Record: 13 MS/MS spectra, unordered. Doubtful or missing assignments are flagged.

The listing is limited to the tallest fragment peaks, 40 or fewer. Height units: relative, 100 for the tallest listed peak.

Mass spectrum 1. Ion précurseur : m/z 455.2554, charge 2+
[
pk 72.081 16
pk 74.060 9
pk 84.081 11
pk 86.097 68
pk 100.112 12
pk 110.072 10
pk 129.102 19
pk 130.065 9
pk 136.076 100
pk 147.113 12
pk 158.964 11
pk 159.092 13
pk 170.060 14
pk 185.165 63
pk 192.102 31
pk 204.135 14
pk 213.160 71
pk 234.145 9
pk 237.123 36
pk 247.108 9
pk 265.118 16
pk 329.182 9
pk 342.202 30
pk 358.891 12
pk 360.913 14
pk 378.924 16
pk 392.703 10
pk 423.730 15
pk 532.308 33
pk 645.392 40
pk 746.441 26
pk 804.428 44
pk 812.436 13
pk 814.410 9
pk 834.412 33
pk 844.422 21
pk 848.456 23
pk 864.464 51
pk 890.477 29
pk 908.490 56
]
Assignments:
y1	147.113
y2	204.135
y5	532.308
y6	645.392
y7	746.441
b2	265.118
y1-H2O	129.102
b2-H2O	247.108
a2	237.123
internal ITN	329.182
immonium T	74.060
immonium K-NH3	84.081
immonium L/I	86.097
immonium Y	136.076
Leading candidate: YTITNLGK
Estimated probability: 99%
Error: -0.5 ppm

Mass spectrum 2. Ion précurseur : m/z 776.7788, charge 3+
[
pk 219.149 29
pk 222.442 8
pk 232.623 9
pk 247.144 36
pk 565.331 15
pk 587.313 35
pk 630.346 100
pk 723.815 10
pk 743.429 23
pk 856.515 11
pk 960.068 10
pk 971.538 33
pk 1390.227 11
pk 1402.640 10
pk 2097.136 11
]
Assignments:
y6	630.346
y7	743.429
y8	856.515
y9	971.538
y19++	960.068
b2	247.144
a2	219.149
Leading candidate: VFYPVKPIVGTGVDILPGSELK
Estimated probability: 90%
Error: +0.2 ppm

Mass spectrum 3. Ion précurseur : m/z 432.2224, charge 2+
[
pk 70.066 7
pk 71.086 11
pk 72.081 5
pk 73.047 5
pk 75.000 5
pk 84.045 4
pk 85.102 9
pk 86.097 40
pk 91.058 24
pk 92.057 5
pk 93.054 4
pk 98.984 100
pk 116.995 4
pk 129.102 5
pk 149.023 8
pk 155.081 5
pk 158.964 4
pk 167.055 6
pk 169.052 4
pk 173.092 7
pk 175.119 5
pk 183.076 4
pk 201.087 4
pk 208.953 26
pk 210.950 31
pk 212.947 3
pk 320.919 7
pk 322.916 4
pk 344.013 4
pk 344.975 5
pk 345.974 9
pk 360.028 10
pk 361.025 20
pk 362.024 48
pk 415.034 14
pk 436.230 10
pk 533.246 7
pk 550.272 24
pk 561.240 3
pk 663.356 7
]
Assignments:
y1	175.119
y3	436.230
y4	550.272
y5	663.356
b2	201.087
y4-NH3	533.246
b2-H2O	183.076
a2	173.092
immonium E-H2O	84.045
immonium L/I	86.097
Leading candidate: EAINFNR
Estimated probability: 98%
Error: +0.6 ppm

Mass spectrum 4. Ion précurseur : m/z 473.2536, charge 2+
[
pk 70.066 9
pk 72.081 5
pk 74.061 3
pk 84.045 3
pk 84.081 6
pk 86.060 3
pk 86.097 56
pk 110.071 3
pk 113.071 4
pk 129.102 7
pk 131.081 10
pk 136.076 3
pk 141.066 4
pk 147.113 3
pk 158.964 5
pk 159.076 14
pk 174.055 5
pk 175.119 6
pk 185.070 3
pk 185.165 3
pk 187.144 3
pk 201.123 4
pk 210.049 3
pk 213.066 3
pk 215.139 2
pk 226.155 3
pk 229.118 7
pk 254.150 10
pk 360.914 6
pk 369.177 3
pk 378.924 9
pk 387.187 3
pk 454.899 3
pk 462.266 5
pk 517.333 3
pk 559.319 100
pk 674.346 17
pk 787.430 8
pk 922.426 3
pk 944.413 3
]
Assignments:
y1	175.119
y4	462.266
y5	559.319
y6	674.346
y7	787.430
b2	159.076
b4	387.187
b2-H2O	141.066
b3-H2O	254.150
b4-H2O	369.177
a2	131.081
internal TL-CO	187.144
internal LD-CO	201.123
internal TL	215.139
internal LD	229.118
immonium P	70.066
immonium V	72.081
immonium T	74.061
immonium L/I	86.097
Leading candidate: GTLDPTSVR
Estimated probability: 99%
Error: -0.1 ppm

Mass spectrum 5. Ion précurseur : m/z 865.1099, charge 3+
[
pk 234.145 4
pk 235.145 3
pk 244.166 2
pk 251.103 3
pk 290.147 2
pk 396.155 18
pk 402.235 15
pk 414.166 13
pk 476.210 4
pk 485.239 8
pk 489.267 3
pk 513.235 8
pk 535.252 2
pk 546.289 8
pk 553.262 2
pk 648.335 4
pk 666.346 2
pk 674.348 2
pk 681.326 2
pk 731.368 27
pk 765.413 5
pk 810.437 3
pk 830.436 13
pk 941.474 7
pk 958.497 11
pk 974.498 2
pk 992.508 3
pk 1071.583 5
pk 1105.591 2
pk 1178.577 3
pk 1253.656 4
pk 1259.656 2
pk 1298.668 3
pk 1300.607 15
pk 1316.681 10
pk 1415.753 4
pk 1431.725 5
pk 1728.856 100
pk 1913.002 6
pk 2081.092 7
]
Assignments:
y2	234.145
y4	402.235
y5	489.267
y6	546.289
y7	674.348
y8	731.368
y9	830.436
y10	958.497
y11	1071.583
y13	1259.656
y14	1316.681
y15	1415.753
y20	1913.002
y22	2081.092
b2	251.103
b3	414.166
b4	513.235
b6	681.326
b11	1178.577
y10-NH3	941.474
y14-H2O	1298.668
b3-H2O	396.155
a4	485.239
internal PAPEGT	553.262
Leading candidate: YSYVPAPEGTIVGSTIQVGQGSPASK
Estimated probability: 99%
Error: +0.3 ppm

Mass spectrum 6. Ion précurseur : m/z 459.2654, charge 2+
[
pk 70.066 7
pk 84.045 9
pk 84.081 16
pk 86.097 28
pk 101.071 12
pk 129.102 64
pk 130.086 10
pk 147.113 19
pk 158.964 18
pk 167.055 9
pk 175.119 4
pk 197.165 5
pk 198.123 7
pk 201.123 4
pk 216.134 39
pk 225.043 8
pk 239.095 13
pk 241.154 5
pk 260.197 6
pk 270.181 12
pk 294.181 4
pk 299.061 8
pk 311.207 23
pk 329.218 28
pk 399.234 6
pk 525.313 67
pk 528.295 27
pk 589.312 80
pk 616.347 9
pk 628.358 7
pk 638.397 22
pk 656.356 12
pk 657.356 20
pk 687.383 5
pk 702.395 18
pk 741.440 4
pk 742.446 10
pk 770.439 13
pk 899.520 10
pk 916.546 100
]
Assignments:
y1	175.119
y5	589.312
y6	702.395
b2	216.134
b3	329.218
y5-CH4SO	525.313
y6-CH4SO	638.397
b2-H2O	198.123
b3-H2O	311.207
immonium P	70.066
immonium K-NH3	84.081
immonium L/I	86.097
Leading candidate: SKLPVAM(ox)R
Estimated probability: 90%
Error: -0.2 ppm

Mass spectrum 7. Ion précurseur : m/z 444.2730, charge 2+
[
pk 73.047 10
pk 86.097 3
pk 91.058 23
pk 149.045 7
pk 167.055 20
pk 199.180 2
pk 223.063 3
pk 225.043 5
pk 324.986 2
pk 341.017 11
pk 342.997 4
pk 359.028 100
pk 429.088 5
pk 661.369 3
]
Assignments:
y5	661.369
a2	199.180
immonium L/I	86.097
Leading candidate: IILLEMR
Estimated probability: 60%

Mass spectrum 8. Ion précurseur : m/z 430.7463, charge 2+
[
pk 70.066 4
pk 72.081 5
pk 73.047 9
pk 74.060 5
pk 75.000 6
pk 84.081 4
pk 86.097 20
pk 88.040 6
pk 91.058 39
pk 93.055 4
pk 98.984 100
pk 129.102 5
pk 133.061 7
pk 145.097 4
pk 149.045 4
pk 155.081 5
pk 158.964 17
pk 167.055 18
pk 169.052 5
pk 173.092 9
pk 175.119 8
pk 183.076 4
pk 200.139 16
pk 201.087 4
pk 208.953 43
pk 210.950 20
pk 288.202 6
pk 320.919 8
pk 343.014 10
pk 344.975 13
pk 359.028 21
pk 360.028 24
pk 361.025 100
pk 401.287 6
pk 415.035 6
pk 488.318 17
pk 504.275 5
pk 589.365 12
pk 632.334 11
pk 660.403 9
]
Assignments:
y1	175.119
y2	288.202
y3	401.287
y4	488.318
y5	589.365
y6	660.403
b2	201.087
b2-H2O	183.076
a2	173.092
immonium T	74.060
immonium L/I	86.097
Leading candidate: EAATSIIR
Estimated probability: 99%
Error: +2.0 ppm

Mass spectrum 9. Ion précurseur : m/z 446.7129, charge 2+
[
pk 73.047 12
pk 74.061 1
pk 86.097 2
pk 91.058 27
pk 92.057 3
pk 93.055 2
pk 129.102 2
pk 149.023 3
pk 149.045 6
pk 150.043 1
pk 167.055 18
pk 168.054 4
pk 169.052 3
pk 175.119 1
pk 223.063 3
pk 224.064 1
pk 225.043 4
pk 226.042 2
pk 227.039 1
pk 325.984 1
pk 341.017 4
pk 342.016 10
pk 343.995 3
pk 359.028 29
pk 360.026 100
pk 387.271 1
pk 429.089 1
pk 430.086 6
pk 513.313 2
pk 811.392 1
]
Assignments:
y1	175.119
y3	387.271
immonium L/I	86.097
Leading candidate: M(ox)NEDLVR
Estimated probability: 90%
Error: -0.9 ppm

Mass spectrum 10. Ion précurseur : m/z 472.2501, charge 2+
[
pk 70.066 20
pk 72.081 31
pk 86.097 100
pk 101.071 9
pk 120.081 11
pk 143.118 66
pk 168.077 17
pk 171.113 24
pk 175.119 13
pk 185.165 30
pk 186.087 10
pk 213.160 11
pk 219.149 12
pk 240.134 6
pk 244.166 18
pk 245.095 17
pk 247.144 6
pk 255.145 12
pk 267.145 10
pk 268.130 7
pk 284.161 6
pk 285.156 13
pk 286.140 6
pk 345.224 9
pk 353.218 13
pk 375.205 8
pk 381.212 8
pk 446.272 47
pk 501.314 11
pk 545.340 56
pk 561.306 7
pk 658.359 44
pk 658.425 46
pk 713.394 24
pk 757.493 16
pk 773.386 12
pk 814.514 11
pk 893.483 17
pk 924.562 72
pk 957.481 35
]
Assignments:
y2	244.166
y3	375.205
y5	561.306
y6	658.359
y7	773.386
b2	171.113
b3	286.140
b3-H2O	268.130
a2	143.118
internal PSV	284.161
immonium P	70.066
immonium V	72.081
immonium L/I	86.097
Leading candidate: GIDPSVMPK
Estimated probability: 99%
Error: +1.3 ppm

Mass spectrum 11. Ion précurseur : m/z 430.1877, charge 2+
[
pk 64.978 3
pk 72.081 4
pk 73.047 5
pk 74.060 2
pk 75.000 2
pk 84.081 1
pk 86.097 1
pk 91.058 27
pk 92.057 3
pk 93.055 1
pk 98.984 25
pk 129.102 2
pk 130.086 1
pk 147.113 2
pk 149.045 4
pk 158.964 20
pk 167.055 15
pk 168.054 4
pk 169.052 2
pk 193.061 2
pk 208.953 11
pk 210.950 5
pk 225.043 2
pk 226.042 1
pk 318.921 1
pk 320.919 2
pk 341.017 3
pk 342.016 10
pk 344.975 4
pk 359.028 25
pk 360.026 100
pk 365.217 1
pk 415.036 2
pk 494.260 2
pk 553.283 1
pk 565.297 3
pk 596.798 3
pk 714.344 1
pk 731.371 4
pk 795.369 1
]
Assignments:
y1	147.113
y3	365.217
y4	494.260
y5	565.297
y1-H2O	129.102
y1-NH3	130.086
immonium K-NH3	84.081
Leading candidate: M(ox)M(ox)AEAFK
Estimated probability: 90%
Error: -0.8 ppm

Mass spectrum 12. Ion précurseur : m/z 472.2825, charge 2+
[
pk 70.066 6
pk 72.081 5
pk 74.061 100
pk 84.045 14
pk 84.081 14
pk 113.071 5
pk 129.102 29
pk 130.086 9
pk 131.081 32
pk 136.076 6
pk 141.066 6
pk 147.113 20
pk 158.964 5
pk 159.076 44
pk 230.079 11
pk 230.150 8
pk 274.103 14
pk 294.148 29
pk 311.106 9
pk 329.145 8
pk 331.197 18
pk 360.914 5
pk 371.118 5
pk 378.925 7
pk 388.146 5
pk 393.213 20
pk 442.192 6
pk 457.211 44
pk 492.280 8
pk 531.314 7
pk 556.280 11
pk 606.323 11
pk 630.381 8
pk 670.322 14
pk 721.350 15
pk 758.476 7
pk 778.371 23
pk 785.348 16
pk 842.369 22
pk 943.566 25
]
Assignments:
y1	147.113
y3	331.197
y5	531.314
y6	630.381
y7	758.476
y1-H2O	129.102
y1-NH3	130.086
immonium P	70.066
immonium V	72.081
immonium K-NH3	84.081
Leading candidate: ANKVSIPSK
Estimated probability: 90%
Error: +0.7 ppm

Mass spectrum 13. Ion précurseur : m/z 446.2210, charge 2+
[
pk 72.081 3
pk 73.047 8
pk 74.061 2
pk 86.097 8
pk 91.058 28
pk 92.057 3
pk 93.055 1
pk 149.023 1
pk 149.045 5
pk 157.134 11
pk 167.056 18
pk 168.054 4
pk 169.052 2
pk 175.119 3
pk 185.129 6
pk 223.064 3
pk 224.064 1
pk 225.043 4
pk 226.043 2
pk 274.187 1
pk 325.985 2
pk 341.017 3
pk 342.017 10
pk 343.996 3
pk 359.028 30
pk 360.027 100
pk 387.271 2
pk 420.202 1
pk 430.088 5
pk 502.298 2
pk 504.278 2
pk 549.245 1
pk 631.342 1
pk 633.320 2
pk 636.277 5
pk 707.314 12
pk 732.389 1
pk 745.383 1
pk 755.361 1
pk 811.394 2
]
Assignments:
y1	175.119
y3	420.202
y4	549.245
y5	636.277
y6	707.314
b2	185.129
a2	157.134
immonium L/I	86.097
Leading candidate: ALASEMNR
Estimated probability: 99%
Error: -0.6 ppm

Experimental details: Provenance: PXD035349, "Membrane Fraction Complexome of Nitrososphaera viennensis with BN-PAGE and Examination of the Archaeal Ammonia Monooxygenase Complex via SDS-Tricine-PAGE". organism=Nitrososphaera viennensis EN76. The enzyme used for digestion was trypsin. The mass spectrometer used for acquisition was Q Exactive HF. Processing: isotope clusters collapsed and converted to charge 1; other peaks left as measured.